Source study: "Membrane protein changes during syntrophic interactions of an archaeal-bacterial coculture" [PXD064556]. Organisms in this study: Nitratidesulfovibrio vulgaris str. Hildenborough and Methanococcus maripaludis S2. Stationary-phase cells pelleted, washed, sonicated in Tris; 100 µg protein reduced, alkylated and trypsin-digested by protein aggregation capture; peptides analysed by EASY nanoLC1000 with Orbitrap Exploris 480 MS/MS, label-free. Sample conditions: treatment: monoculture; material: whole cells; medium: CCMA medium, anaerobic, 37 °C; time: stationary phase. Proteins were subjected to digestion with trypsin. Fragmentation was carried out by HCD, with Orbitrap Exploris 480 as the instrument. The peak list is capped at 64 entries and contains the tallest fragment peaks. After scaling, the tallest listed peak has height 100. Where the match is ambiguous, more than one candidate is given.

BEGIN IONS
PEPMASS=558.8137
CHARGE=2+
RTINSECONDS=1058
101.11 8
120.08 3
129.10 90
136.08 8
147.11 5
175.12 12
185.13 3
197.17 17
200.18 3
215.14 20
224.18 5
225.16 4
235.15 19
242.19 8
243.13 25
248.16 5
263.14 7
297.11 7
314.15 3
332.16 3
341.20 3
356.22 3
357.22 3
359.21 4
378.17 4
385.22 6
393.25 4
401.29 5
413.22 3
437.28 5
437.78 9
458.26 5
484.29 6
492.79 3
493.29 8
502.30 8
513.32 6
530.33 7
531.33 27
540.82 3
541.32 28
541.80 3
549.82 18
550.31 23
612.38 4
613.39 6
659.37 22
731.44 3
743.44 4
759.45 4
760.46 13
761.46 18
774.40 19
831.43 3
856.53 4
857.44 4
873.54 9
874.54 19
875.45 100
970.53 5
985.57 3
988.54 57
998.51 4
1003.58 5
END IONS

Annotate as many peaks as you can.
- 175.12: y1 +R
- 401.29: y3 +LI
- 530.33: y4 +E
- 659.37: y5 +E
- 774.40: y6 +D
- 875.45: y7 +T
- 988.54: y8 +L
- 242.19: b2 +KL
- 458.26: b4 +TD
- 857.44: y7-H2O
- 970.53: y8-H2O
- 224.18: b2-H2O
- 225.16: b2-NH3
- 101.11: a1
- 550.31: precursor-NH3²⁺
- 356.22: int(ELI)

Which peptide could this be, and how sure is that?
KLTDEELIR [0.90]